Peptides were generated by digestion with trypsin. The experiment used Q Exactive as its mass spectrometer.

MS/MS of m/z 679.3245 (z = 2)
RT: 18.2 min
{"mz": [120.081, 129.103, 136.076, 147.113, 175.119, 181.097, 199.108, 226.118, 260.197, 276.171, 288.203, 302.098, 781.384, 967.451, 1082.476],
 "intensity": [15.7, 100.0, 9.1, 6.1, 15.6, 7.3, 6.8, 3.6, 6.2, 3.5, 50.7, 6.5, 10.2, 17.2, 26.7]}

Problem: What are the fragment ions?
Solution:
175.119: y1
288.203: y2
781.384: y6
967.451: y8
1082.476: y9
276.171: b2
302.098: internal DGE
120.081: imm F
136.076: imm Y

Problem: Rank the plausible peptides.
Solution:
1. FKDGEYQSDLR: near certain